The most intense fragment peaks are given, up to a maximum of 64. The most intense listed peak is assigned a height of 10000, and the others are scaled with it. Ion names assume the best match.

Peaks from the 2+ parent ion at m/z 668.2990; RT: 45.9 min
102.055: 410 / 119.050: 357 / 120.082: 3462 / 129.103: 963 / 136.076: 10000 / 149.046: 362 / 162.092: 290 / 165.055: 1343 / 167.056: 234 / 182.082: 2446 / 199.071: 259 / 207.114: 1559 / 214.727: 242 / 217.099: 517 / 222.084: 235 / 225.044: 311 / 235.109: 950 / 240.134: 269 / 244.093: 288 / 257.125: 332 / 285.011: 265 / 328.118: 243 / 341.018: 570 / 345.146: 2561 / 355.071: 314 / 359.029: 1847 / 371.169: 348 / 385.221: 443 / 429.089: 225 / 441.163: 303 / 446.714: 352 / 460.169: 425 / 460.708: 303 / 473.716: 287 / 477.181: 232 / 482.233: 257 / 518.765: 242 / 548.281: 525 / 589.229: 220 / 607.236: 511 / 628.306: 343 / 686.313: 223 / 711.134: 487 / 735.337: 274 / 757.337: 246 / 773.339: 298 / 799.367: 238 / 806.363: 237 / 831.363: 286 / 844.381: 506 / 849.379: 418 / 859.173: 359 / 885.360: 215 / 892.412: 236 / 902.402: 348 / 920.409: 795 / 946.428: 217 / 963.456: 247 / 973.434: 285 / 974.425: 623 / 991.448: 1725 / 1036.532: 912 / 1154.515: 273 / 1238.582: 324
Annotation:
| m/z | ion |
|---|---|
| 182.082 | y1 |
| 345.146 | y2 |
| 235.109 | b2 |
| 607.236 | b5 |
| 735.337 | b6 |
| 849.379 | b7 |
| 920.409 | b8 |
| 460.708 | b8²⁺ |
| 991.448 | b9 |
| 1154.515 | b10 |
| 217.099 | b2-H2O |
| 589.229 | b5-H2O |
| 831.363 | b7-H2O |
| 902.402 | b8-H2O |
| 973.434 | b9-H2O |
| 974.425 | b9-NH3 |
| 207.114 | a2 |
| 892.412 | a8 |
| 963.456 | a9 |
| 244.093 | int(EN) |
| 257.125 | int(NAA) |
| 385.221 | int(KNAA) |
| 460.169 | int(SENE) |
| 102.055 | imm(E) |
| 120.082 | imm(F) |
| 136.076 | imm(Y) |
Interpretation: FSENEKNAAYY
Conf.: confident
Mods: none
Formula: C60H82N14O21
Theoretical neutral mass: 1334.5779 Da
Error: +4.2 ppm
Explained intensity: 66%
Backbone bonds with an ion: 7 of 10
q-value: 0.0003
Protein match: Lysine-specific demethylase 9 (RSBN1, Q5VWQ0)
Protein positions: 400-410
Neutral mass: 1334.583 Da
Order taken from the database: F1-S2, E3-E5

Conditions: The sample originates from Homo sapiens. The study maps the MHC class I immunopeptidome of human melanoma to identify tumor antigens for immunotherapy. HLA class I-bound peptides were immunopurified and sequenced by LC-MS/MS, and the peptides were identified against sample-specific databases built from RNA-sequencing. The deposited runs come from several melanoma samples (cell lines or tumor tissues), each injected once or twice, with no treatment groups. The sample: extract: MHC class I immunoprecipitated peptides. Was there a digestion step? No, the peptides were measured without protease treatment. Spectra were acquired on orbitrap.